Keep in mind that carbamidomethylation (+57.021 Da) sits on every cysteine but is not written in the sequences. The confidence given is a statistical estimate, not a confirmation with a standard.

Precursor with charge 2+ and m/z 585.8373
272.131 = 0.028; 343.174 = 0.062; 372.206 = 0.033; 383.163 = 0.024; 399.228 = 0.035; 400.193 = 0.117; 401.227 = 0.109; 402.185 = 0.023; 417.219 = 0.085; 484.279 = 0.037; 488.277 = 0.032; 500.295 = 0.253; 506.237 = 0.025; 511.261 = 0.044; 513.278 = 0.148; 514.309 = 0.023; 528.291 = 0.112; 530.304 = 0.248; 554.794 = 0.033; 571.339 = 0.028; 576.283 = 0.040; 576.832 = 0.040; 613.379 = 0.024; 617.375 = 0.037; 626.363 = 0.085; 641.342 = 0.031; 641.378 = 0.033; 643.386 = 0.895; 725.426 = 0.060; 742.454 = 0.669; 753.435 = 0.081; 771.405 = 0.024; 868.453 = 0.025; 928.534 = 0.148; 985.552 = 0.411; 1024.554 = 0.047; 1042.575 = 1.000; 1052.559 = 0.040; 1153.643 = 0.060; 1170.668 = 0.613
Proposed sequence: KGGWVLIQNR - high, 99%
PTMs: none
Calculated monoisotopic mass: 1169.6669 Da
Precursor error: -5.9 ppm
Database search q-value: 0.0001
Residues the ladder does not order: Q8-R10
Peaks accounted for:
417.219  y3
530.304  y4
643.386  y5
742.454  y6
928.534  y7
985.552  y8
1042.575  y9
528.291  b5
641.378  b6
272.131  y2-NH3
400.193  y3-NH3
513.278  y4-NH3
626.363  y5-NH3
725.426  y6-NH3
511.261  b5-NH3
500.295  a5
613.379  a6
576.832  parent-H2O^2+
1170.668  parent
343.174  internal GWV

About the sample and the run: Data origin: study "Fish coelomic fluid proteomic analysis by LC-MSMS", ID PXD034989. Digestion was done with trypsin. Data were collected on timsTOF Pro.